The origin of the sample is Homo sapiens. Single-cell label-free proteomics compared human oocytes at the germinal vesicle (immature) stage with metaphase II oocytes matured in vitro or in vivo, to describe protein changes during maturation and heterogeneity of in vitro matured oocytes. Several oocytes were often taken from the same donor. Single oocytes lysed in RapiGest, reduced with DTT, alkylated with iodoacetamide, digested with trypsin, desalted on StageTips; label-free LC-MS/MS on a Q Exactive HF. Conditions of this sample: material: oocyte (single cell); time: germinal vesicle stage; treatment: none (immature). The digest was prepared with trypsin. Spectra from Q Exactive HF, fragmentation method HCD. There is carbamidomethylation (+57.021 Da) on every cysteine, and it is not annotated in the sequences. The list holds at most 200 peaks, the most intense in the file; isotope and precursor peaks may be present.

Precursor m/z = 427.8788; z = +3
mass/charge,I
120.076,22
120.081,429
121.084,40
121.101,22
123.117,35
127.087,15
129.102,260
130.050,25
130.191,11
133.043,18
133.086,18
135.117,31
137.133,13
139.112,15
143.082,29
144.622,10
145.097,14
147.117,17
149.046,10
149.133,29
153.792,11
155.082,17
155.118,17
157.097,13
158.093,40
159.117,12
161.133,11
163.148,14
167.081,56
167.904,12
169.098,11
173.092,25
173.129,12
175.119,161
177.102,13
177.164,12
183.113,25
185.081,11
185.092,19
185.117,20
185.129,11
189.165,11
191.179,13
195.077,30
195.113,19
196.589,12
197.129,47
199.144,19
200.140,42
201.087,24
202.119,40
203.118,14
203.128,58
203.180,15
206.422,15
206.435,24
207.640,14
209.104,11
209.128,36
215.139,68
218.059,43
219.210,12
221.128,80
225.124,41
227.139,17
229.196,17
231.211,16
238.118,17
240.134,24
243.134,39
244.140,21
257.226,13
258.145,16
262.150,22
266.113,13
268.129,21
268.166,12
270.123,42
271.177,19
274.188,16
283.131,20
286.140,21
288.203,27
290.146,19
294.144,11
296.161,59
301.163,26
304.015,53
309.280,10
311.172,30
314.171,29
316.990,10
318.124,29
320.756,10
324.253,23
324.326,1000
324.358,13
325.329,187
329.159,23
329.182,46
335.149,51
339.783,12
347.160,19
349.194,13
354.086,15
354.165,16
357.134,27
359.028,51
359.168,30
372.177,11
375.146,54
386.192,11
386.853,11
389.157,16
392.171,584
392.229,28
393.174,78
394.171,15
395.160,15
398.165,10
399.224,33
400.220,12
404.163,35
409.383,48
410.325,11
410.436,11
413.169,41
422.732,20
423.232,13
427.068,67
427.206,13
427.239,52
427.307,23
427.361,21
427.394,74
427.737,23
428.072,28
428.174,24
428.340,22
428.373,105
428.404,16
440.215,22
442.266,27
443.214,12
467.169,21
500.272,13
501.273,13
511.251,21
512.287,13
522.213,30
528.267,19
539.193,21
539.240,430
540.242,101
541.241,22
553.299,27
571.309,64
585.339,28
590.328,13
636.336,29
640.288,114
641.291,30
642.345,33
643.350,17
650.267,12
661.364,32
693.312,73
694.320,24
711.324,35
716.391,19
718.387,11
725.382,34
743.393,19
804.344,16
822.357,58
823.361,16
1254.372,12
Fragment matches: y(1) at 175.119 | y(2) at 335.149 | y(3) at 392.171 | y(3)^2 at 196.589 | y(4) at 539.240 | y(4)^2 at 270.123 | y(5) at 640.288 | y(6) at 711.324 | b(2) at 200.140 | b(3) at 329.182 | b(4) at 442.266 | b(5) at 571.309 | b(6) at 642.345 | b(7) at 743.393 | y(1)-17 at 158.093 | y(2)-17 at 318.124 | y(3)-17 at 375.146 | y(4)-17 at 522.213 | y(6)-18 at 693.312 | y(6)-18^2 at 347.160 | y(7)-18 at 822.357 | b(2)-17 at 183.113 | b(3)-18 at 311.172 | b(5)-18 at 553.299 | b(7)-18 at 725.382 | int AT-28 at 145.097 | int AT-18 at 155.082 | int AT at 173.092 | int EA at 201.087 | int EL-28 at 215.139 | int GC at 218.059 | int EL-18 at 225.124 | int KE-18 at 240.134 | int EL at 243.134 | int KE at 258.145 | int LEA-18 at 296.161 | int LEA at 314.171 | int ELE-18 at 354.165 | int ELE at 372.177 | int ELEA at 443.214 | int KELE at 500.272 | imm F at 120.081 | imm C(cam) at 133.043 | imm F 13C at 121.084 | y(3) 13C at 393.174 | y(4) 13C at 540.242 | y(4) 13C2 at 541.241 | y(5) 13C at 641.291 | b(6) 13C at 643.350 | y(6)-18 13C at 694.320 | y(7)-18 13C at 823.361
Peptide call: AKELEATFGCR, probability 0.99
Calculated mass: 1280.6183 Da
Error: -2.9 ppm
Bonds covered: 9 of 10